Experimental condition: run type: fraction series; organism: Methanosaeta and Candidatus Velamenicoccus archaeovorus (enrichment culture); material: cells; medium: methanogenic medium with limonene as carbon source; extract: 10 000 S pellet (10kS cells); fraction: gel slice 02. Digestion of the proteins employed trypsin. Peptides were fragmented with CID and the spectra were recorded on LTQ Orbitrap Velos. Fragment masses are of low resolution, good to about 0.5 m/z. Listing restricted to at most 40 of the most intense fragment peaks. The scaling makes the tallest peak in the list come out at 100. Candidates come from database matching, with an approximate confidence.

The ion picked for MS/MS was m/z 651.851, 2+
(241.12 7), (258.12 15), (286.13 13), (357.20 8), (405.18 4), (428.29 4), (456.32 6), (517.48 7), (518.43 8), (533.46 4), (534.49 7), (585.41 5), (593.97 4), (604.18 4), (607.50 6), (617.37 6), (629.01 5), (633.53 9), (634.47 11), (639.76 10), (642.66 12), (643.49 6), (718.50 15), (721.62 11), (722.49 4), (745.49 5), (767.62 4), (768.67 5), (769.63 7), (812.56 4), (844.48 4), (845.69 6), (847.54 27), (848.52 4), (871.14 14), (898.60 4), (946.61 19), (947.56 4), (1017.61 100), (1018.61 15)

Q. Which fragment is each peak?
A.
m/z 405.18: y3
m/z 518.43: y4
m/z 617.37: y5
m/z 718.50: y6
m/z 847.54: y7
m/z 946.61: y8
m/z 1017.61: y9
m/z 286.13: b2
m/z 357.20: b3
m/z 456.32: b4
m/z 585.41: b5
m/z 898.60: b8
m/z 767.62: b7-H2O
m/z 428.29: a4
m/z 258.12: y2-H2O or a2
m/z 642.66: parent-H2O++
m/z 848.52: y7 isotope
m/z 947.56: y8 isotope
m/z 1018.61: y9 isotope

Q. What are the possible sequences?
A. WVAVETVIEEK (0.99)

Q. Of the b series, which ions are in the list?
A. b2, b3, b4, b5 and b8.

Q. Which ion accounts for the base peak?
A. Peak at m/z 1017.61, assigned y9: the last 9 residues (AVETVIEEK), charge 1+.

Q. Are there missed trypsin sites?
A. Count: 0.